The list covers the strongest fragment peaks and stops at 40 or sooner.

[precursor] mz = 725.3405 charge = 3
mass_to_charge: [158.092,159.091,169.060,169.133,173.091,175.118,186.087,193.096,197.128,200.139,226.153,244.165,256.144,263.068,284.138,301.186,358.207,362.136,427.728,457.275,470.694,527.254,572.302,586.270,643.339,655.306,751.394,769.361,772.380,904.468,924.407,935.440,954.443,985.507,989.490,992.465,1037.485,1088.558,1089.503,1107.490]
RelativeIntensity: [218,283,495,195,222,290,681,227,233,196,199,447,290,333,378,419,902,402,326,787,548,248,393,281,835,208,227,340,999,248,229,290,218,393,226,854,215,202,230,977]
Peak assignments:
a2	158.092
imm. W	159.091
b2-NH3	169.060
b2	186.087
y2-H2O	226.153
y2	244.165
internal PW-CO	256.144
internal PW	284.138
y3	301.186
y4	358.207
y5	457.275
y6	572.302
y7	643.339
internal PWKDQN	769.361
y8	772.380
y9	935.440
b8	954.443
y10	992.465
y11	1107.490
Leading candidate: ANPWKDQNIDGYEADVGGPK
How sure: very strong, 99%
PTMs: none | Molecular formula: C95H140N26O33 | Theoretical neutral mass: 2173.0076 Da | Explained intensity: 64% | Cleavages seen: 12 of 19 | From protein: Uncharacterized protein (PHATRDRAFT_44725, B7FVF0) | Species: Phaeodactylum tricornutum | Measured neutral mass: 2173.000 Da | Order taken from the database: A1-N2, P3-N8, P19-K20

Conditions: The sample was sourced from Phaeodactylum tricornutum. Conditions of this sample: material: cells. The protease used was trypsin. Source instrument: Q Exactive Plus.